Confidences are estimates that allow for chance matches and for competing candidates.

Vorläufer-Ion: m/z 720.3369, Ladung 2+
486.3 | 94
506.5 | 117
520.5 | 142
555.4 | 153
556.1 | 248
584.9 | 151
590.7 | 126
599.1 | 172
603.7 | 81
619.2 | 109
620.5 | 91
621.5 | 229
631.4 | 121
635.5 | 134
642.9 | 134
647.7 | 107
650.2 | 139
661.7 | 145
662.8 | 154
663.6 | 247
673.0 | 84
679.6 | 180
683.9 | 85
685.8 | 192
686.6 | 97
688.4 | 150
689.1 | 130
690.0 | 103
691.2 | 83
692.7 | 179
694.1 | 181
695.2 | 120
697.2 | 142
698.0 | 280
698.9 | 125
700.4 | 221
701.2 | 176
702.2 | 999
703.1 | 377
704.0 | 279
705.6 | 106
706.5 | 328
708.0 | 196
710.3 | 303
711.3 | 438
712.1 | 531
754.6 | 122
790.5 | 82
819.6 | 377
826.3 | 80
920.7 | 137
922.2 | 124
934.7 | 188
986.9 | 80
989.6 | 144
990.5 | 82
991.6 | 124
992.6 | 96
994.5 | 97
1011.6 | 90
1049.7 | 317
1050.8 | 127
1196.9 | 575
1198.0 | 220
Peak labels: 1196.9 [y12+], 711.3 [p-H2O++], 819.6 [y9+], 706.5 [y8+], 1049.7 [y11+], 621.5 [b5+], 1198.0 [y12+ iso1], 934.7 [y10+], 599.1 [y12++], 989.6 [b9-H2O+], 520.5 [y6+], 920.7 [b8+], 635.5 [y7+], 1050.8 [y11+ iso1], 506.5 [b4+], 990.5 [b9-H2O+ iso1]
Candidate: DKFDDLADSAGSAK
How sure: almost certain
Modifications: none; Molecular formula: C60H94N16O25; Calculated monoisotopic mass: 1438.6576 Da; Intensity explained: 31%; Cleavages seen: 7 of 13; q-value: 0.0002; Protein: Uncharacterized protein (SELMODRAFT_6419, D8RAX6); Residues: 45-58; Precursor neutral mass: 1438.659 Da

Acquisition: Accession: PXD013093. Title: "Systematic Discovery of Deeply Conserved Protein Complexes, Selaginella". Source species: Selaginella moellendorffii. Experimental condition: run type: fraction series; material: green tissue; extract: native protein extract, size exclusion chromatography; fraction: SEC fraction 03. The peptides result from digestion with trypsin. Spectra were acquired on Orbitrap Fusion Lumos. Fragment tolerance: 0.5 m/z.